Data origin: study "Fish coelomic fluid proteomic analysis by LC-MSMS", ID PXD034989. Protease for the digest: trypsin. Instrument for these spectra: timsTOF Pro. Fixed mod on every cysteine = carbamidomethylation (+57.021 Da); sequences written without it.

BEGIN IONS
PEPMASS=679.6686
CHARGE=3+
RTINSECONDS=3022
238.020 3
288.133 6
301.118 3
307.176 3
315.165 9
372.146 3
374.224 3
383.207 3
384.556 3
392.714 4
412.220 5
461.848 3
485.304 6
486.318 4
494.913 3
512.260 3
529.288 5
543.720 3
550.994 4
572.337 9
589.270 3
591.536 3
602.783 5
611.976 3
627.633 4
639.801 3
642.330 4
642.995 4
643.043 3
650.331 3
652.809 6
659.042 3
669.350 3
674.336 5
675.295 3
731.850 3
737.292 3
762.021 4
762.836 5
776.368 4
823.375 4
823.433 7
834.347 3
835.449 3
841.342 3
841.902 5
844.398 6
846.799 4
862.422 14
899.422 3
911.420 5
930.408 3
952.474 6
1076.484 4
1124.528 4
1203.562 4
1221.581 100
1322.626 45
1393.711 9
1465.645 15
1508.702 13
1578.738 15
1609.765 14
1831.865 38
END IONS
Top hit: SVQLTWTPGDEHNSPIQK
Certainty: near certain
PTMs: none | Theoretical neutral mass: 2035.9963 Da | Precursor error: -6.1 ppm | Matched intensity: 54% | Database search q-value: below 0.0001 | From protein: Neuronal cell adhesion molecule-like (LOC116038769, A0A8D0D970) | Observed mass: 2035.984 Da
Peak assignments: 1221.58: y11, 1322.63: y12, 1465.65: b13, 1609.77: y14, 1508.70: y13, 315.17: b3, 572.34: y5, 823.43: y7, 652.81: y12-18(2+), 485.30: y4, 288.13: int(TW), 952.47: y8, 602.78: y11-17(2+), 412.22: y7(2+), 529.29: b5, 1203.56: y11-18, 1124.53: y10, 512.26: b5-17, 669.35: y6-17